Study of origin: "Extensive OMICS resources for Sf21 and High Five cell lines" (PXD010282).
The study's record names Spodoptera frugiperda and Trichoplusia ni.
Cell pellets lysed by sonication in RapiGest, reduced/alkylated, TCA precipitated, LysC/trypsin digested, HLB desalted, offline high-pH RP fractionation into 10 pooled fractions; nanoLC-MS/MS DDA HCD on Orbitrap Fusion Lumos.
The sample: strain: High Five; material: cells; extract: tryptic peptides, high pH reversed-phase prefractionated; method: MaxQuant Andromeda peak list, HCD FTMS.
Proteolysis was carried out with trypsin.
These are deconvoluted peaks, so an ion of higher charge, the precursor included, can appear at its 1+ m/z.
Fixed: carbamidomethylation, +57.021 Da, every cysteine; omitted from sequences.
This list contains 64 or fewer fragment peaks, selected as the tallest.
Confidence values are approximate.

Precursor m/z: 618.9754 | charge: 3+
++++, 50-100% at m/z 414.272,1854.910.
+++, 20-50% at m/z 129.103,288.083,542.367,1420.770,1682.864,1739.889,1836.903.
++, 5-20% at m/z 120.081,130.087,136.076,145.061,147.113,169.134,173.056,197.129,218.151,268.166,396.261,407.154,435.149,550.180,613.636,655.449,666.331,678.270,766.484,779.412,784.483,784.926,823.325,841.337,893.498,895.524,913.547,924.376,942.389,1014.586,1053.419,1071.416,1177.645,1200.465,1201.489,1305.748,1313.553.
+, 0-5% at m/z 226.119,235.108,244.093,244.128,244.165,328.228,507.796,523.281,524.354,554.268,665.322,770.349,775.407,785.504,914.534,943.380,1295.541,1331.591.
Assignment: N[Deamidated]GDFDKYTEELKPVAK
Confidence: almost certain, 99%
Also possible: none close
Modifications: deamidation on N1
Formula: C83H127N19O29
Mass error: -0.2 ppm
Intensity explained: 85%
Residues whose order the peaks leave open: P13-V14
Labelled peaks: 120.081 [F immonium]; 129.103 [y1-H2O]; 130.087 [y1-NH3]; 136.076 [Y immonium]; 145.061 [a2]; 147.113 [y1]; 169.134 [internal PV-CO]; 173.056 [b2]; 197.129 [internal PV]; 218.151 [y2]; 244.128 [internal DK]; 268.166 [internal PVA]; 288.083 [b3]; 328.228 [y6++]; 396.261 [y4-H2O]; 407.154 [a4]; 414.272 [y4]; 435.149 [b4]; 507.796 [y9++]; 523.281 [y13+++]; 542.367 [y5]; 550.180 [b5]; 655.449 [y6]; 678.270 [b6]; 766.484 [y7-H2O]; 775.407 [y13-H2O++]; 784.483 [y7]; 823.325 [b7-H2O]; 841.337 [b7]; 895.524 [y8-H2O]; 913.547 [y8]; 924.376 [b8-H2O]; 942.389 [b8]; 1014.586 [y9]; 1053.419 [b9-H2O]; 1071.416 [b9]; 1177.645 [y10]; 1200.465 [b10]; 1295.541 [b11-H2O]; 1305.748 [y11]; 1313.553 [b11]; 1420.770 [y12]; 1682.864 [y14]; 1739.889 [y15]; 1854.910 [precursor]